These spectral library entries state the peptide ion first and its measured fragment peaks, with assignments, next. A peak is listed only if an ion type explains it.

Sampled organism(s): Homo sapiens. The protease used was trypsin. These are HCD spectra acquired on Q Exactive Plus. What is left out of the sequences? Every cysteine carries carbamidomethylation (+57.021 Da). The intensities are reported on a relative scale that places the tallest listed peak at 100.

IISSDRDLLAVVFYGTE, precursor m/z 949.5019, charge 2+
(120.081 91) = F immonium
(136.076 96) = Y immonium
(148.061 52) = y1
(199.181 33) = a2
(227.176 22) = b2
(231.098 45) = y2-H2O
(249.108 58) = y2
(288.119 65) = y3-H2O
(306.129 21) = y3
(322.141 26) = YGT internal
(346.212 11) = VVF internal
(451.184 53) = y4-H2O
(469.196 35) = y4
(507.289 15) = b9(2+)
(542.804 50) = b10(2+)
(592.341 28) = b11(2+)
(598.251 20) = y5-H2O
(616.259 15) = y5
(787.398 13) = b7
(900.481 14) = b8
(1013.562 26) = b9
(1084.600 90) = b10
(1155.680 40) = a11
(1183.671 100) = b11
(1254.746 37) = a12
(1282.741 81) = b12
(1401.812 29) = a13
(1429.812 45) = b13
Confidence: very strong

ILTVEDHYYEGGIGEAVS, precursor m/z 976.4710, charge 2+
(136.076 14) = Y immonium
(143.118 42) = GI-CO internal
(159.077 9) = EG-CO internal
(171.113 43) = GI internal
(173.092 5) = EA-CO internal
(173.129 7) = TV-CO internal
(187.072 76) = EG internal
(187.107 7) = y2-H2O
(197.129 5) = LT-H2O internal
(199.181 57) = a2
(201.087 25) = EA internal
(201.124 8) = TV internal
(205.119 24) = y2
(215.139 7) = LT internal
(227.176 44) = b2
(228.135 11) = GGI internal
(240.098 5) = GEA-H2O internal
(244.093 7) = EGG internal
(258.109 93) = GEA internal
(258.144 6) = y3-H2O
(276.156 5) = y3
(285.157 6) = GGIG internal
(300.156 16) = IGE internal
(310.213 16) = b3-H2O
(328.224 16) = b3
(357.178 27) = EGGI internal
(371.193 8) = IGEA internal
(409.282 6) = b4-H2O
(444.209 5) = y5-H2O
(660.812 5) = b11(2+)
(680.316 17) = b12-H2O(2+)
(689.320 17) = b12(2+)
(765.375 7) = b14-H2O(2+)
(774.373 7) = b14(2+)
(780.432 10) = a7
(808.427 20) = b7
(943.490 10) = a8
(953.481 7) = b8-H2O
(971.485 34) = b8
(1106.551 6) = a9
(1116.529 4) = b9-H2O
(1134.549 28) = b9
(1245.580 4) = b10-H2O
(1263.593 37) = b10
(1320.618 12) = b11
(1359.625 12) = b12-H2O
(1377.636 100) = b12
(1462.725 13) = a13
(1490.718 30) = b13
(1547.742 14) = b14
(1676.788 10) = b15
(1747.825 8) = b16
Confidence: very strong

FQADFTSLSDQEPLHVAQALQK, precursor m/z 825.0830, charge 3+
(120.081 100) = F immonium
(129.103 18) = y1-H2O
(130.087 7) = y1-NH3
(147.113 12) = y1
(248.140 2) = a2
(257.162 5) = y2-H2O
(258.146 10) = y2-NH3
(259.109 13) = b2-NH3
(271.140 2) = AQA internal
(275.172 6) = y2
(276.134 34) = b2
(315.132 3) = QAD internal
(334.141 3) = ADF internal
(347.173 6) = b3
(388.257 4) = y3
(435.187 3) = ADFT internal
(459.295 4) = y4
(462.199 4) = b4
(552.833 3) = y10(2+)
(587.356 3) = y5
(658.392 9) = y6
(757.464 5) = y7
(782.414 5) = y14(2+)
(838.954 2) = y15(2+)
(882.474 4) = y16(2+)
(894.520 5) = y8
(932.993 3) = y17(2+)
(1099.562 2) = y20(2+)
(1104.658 14) = y10
(1563.819 4) = y14
Confidence: very strong